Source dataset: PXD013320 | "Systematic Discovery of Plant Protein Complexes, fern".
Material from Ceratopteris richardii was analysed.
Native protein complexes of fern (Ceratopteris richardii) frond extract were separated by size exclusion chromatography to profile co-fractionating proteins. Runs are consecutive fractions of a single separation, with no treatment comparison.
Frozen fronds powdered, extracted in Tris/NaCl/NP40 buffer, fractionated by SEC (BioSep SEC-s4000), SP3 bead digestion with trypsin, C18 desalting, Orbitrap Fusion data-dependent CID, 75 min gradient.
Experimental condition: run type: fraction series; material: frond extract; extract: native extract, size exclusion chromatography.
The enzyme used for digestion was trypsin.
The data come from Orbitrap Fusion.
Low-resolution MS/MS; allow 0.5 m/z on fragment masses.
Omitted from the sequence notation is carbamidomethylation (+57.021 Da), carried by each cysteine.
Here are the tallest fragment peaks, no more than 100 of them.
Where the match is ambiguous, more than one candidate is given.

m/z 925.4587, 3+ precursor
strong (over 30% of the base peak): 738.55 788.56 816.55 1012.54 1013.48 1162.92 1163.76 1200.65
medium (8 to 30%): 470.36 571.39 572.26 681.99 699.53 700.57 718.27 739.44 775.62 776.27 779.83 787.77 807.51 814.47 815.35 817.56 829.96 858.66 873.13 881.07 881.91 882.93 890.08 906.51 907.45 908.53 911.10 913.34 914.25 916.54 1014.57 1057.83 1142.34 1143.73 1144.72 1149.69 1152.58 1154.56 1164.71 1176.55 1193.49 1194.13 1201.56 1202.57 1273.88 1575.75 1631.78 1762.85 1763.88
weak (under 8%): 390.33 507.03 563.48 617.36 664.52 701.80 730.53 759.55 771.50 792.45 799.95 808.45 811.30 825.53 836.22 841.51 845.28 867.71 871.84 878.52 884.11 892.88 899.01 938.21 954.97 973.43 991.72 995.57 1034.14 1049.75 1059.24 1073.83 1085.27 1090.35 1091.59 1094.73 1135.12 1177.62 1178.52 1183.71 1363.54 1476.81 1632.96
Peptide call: QAAATQFGSGWAWLVGMPTDPLVENK (confidence 90%)
Chemical formula: C126H188N32O37S
Calculated monoisotopic mass: 2773.3534 Da
Error: +0.3 ppm
Matched intensity: 43%
Bonds covered: 11 of 25
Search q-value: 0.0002
From protein: superoxide dismutase (KP509_01G120000, A0A8T2VKH7)
Location: 157-182
Protein's organism: Ceratopteris richardii
Neutral mass: 2773.354 Da
Residues whose order the peaks leave open: Q1-Q6, G8-A12, P18-T19, P21-V23, E24-K26
Ion assignments:
- 390.33: y3
- 507.03: y9^2
- 571.39: b6
- 681.99: b13^2
- 699.53: y6
- 718.27: b7
- 738.55: b14^2
- 787.77: b15^2
- 799.95: y14^2
- 807.51: b16-H2O^2
- 814.47: y7
- 816.55: b16^2
- 873.13: b17-H2O^2
- 881.91: b17^2
- 995.57: y9-NH3
- 1012.54: y9
- 1013.48: y9 M+1
- 1143.73: b22^2 or y10
- 1176.55: b12
- 1177.62: b12 M+1
- 1193.49: b23^2
- 1200.65: y11
- 1201.56: y11 M+1
- 1631.78: b16
- 1632.96: b16 M+1
- 1762.85: b17
- 1763.88: b17 M+1